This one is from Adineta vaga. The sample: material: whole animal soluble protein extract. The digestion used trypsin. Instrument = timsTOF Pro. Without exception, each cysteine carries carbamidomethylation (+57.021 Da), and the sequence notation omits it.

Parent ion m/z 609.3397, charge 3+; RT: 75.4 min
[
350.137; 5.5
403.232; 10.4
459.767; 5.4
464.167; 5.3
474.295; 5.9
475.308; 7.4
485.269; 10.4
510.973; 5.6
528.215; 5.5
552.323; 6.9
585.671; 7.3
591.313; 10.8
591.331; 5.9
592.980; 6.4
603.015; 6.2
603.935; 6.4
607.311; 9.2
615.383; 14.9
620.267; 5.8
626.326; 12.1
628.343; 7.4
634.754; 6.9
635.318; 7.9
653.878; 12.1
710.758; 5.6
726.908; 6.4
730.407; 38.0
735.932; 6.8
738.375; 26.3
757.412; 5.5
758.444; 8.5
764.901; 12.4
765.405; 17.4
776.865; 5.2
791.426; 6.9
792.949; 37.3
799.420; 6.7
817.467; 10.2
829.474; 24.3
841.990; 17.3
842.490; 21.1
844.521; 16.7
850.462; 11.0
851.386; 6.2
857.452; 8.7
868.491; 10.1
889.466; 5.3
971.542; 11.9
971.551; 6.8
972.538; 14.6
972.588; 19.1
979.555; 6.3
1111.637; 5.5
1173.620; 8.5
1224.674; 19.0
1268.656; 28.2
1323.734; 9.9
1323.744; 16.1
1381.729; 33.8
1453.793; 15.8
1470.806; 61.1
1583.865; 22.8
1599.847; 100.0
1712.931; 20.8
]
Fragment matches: 552.323 -> y4; 738.375 -> y6; 979.555 -> y8; 591.313 -> y10^2+; 1268.656 -> y11; 1381.729 -> y12; 764.901 -> y13^2+; 1599.847 -> y14; 1712.931 -> y15; 626.326 -> y11-17^2+; 791.426 -> y14-18^2+; 1470.806 -> b14-18; 765.405 -> y13^2+ 13C
Best hit: LLAFLSSDKLDATLYR [99%]
Mods: none | Molecular formula: C84H136N20O25 | Monoisotopic mass: 1824.9985 Da | Share of listed intensity explained: 38% | Bonds covered: 9 of 15 | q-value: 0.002 | Source protein: CCAAT-binding factor domain-containing protein (EDS130_LOCUS22686, A0A814SVH7) | Position in protein: 34-49
Likely also present: AAVLFVDHQSGLLSLVR, 3+, precursor 609.01. Ions: 844.521 -> y8; 972.588 -> y9; 1224.674 -> y11; 1323.744 -> y12